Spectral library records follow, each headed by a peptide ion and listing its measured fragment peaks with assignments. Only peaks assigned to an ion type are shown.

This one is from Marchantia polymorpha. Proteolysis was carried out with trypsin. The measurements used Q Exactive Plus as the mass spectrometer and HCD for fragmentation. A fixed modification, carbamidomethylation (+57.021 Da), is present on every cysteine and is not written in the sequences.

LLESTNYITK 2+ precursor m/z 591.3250
102.055: 13 "immonium E"
129.102: 22 "y1-H2O"
130.086: 22 "y1-NH3"
136.076: 21 "immonium Y"
147.113: 40 "y1"
199.180: 100 "a2"
215.137: 7 "IT internal"
227.175: 40 "b2"
243.134: 7 "LE internal"
248.160: 11 "y2"
356.216: 3 "b3"
361.243: 8 "y3"
379.162: 3 "TNY internal"
466.191: 5 "STNY internal"
524.310: 4 "y4"
525.773: 3 "y9-H2O 2+"
638.349: 5 "y5"
739.395: 6 "y6"
826.430: 37 "y7"
937.465: 12 "y8-H2O"
955.472: 77 "y8"
1068.556: 14 "y9"
Conf.: confident, 99%

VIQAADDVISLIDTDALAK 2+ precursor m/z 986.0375
101.071: 42 "immonium Q"
129.101: 6 "y1-H2O"
147.112: 9 "y1"
172.107: 8 "QA-CO internal"
185.163: 55 "a2"
200.101: 28 "QA internal"
213.158: 37 "b2"
218.148: 15 "y2"
242.148: 28 "IQ internal"
271.138: 16 "QAA internal"
313.185: 10 "IQA internal"
331.232: 11 "y3"
341.216: 68 "b3"
386.165: 14 "QAAD internal"
402.268: 23 "y4"
412.254: 36 "b4"
483.289: 15 "b5"
517.299: 9 "y5"
598.318: 8 "b6"
618.341: 25 "y6"
695.328: 9 "b7-H2O"
713.342: 33 "b7"
716.340: 8 "y7-NH3"
733.367: 41 "y7"
794.404: 7 "b8-H2O"
812.408: 24 "b8"
829.429: 7 "y8-NH3"
846.451: 44 "y8"
870.946: 16 "y17-H2O 2+"
925.495: 7 "b9"
959.533: 25 "y9"
1046.566: 100 "y10"
1159.648: 75 "y11"
1258.719: 21 "y12"
1373.749: 19 "y13"
1488.770: 38 "y14"
1559.806: 30 "y15"
1630.845: 30 "y16"
Conf.: confident, 99%